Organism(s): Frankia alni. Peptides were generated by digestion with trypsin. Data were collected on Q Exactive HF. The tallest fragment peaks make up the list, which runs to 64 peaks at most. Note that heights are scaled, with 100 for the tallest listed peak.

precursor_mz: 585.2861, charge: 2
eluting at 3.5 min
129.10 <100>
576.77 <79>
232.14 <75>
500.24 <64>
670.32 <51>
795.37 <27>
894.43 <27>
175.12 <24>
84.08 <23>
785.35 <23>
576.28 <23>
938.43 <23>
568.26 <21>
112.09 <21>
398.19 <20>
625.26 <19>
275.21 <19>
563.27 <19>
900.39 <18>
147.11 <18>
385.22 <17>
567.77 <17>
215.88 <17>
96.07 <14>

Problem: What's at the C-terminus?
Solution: Arginine, symbol R.

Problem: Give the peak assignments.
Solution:
576.77: prec-NH3++
232.14: y2
500.24: b4
670.32: y6
175.12: y1
785.35: y7
576.28: prec-H2O++
938.43: b8
112.09: Imm-R-NH3
900.39: y8
385.22: b3

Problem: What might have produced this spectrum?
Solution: IRDDAHTEGR, 99%

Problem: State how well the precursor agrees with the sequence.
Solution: Expected m/z 585.2865; deviation -0.7 ppm.

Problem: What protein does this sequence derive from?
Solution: ATP synthase subunit b (atpF, Q0RDB0), residues 97 to 106.

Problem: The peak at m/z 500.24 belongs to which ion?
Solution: The signal at m/z 500.24 corresponds to b4, namely the first 4 residues (IRDD), charge 1+.